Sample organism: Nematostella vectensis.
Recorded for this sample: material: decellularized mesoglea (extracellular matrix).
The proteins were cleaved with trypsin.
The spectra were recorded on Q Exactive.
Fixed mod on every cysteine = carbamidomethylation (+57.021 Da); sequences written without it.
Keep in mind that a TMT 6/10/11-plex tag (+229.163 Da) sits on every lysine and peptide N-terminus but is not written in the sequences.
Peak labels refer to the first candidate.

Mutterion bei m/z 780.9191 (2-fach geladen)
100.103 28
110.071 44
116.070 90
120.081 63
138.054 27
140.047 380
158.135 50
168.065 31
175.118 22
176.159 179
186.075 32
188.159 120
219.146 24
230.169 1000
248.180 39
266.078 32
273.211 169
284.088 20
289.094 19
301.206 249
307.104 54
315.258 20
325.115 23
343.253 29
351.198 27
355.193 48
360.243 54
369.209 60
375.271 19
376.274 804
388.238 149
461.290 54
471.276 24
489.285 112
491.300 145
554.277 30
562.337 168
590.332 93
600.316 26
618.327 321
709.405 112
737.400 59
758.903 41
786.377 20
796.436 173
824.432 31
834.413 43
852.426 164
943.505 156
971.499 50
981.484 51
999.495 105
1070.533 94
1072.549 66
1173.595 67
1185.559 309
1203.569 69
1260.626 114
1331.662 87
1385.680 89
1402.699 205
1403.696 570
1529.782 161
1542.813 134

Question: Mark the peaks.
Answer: 376.274 y1 +K, 491.300 y2 +D, 562.337 y3 +A, 709.405 y4 +F, 796.436 y5 +S, 943.505 y6 +F, 1072.549 y7 +E, 1173.595 y8 +T, 1260.626 y9 +S, 301.206 b1 +A, 388.238 b2 +S, 489.285 b3 +T, 618.327 b4 +E, 852.426 b6 +FS, 999.495 b7 +F, 1070.533 b8 +A, 1185.559 b9 +D, 471.276 b3-H2O, 600.316 b4-H2O, 834.413 b6-H2O, 981.484 b7-H2O, 273.211 a1, 360.243 a2, 461.290 a3, 590.332 a4, 824.432 a6, 971.499 a7, 120.081 imm. F, 230.169 whole tag

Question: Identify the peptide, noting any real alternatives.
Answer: ASTEFSFADK, probability 99%

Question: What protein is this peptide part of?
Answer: VWFA domain-containing protein (NEMVEDRAFT_v1g207953, A7S7E3), residues 354 to 363.

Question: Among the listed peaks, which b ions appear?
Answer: b1, b2, b3, b4, b6, b7, b8 and b9.

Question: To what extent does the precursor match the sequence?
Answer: Error in ppm: 0.0 (calculated m/z 780.9191).